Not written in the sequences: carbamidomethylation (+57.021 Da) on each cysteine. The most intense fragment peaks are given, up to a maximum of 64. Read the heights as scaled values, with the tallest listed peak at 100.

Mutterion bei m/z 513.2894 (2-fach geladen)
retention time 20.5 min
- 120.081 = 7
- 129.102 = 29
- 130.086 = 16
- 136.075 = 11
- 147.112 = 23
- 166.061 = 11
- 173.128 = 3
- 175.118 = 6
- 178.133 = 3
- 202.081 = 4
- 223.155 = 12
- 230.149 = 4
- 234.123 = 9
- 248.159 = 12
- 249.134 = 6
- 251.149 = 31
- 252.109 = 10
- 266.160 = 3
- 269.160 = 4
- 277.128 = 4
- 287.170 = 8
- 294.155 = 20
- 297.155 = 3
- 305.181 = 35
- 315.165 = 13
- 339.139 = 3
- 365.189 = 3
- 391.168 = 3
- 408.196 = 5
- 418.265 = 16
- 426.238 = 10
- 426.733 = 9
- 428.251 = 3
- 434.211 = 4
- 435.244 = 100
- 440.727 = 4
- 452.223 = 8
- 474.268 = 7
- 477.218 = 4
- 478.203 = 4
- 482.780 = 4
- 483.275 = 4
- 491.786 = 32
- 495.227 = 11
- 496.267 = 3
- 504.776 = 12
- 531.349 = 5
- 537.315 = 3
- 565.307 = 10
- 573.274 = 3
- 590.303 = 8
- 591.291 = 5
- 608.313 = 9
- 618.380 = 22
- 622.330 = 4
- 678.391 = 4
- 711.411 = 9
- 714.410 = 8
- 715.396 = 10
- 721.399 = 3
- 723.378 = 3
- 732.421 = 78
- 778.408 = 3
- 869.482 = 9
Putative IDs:
#1 (carb)-LHNSLIGTK - 0.99
Error: -2.2 ppm
Share of listed intensity explained: 72%
Residues the ladder does not order: none
Explained peaks:
| m/z | ion |
|---|---|
| 435.244 | y_8++ |
| 732.421 | y_7+ |
| 305.181 | y_3+ |
| 129.102 | a_1+ |
| 147.112 | y_1+ |
| 618.380 | y_6+ |
| 294.155 | b_2+ |
| 130.086 | y_1-NH3+ |
| 418.265 | y_4+ |
| 315.165 | internal NSL |
| 248.159 | y_2+ |
| 504.776 | precursor-NH3++ |
| 495.227 | b_4+ |
| 426.238 | y_8-H2O++ |
| 715.396 | y_7-NH3+ |
| 252.109 | internal HN |
| 426.733 | y_8-NH3++ |
| 869.482 | y_8+ |
| 608.313 | b_5+ |
| 590.303 | b_5-H2O+ |
| 452.223 | internal HNSL |
| 714.410 | y_7-H2O+ |
| 287.170 | y_3-H2O+ |
| 531.349 | y_5+ |
| 408.196 | b_3+ |
| 591.291 | b_5-NH3+ |
| 230.149 | y_2-H2O+ |
| 202.081 | internal NS |
| 478.203 | b_4-NH3+ |
| 477.218 | b_4-H2O+ |
| 339.139 | internal HNS |
| 297.155 | internal NSL-H2O |
| 721.399 | b_6+ |
| 266.160 | a_2+ |
| 428.251 | internal NSLI |
| 391.168 | b_3-NH3+ |

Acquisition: Species sampled: Homo sapiens. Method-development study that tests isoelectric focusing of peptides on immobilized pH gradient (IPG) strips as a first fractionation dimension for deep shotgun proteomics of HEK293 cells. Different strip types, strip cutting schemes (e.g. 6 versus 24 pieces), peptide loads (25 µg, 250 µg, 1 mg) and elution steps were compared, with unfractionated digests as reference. The sample: run type: fraction series; strain: HEK293; material: cells; dose: 1 mg peptide; fraction: 06. For digestion, trypsin was used. Fragmented by HCD.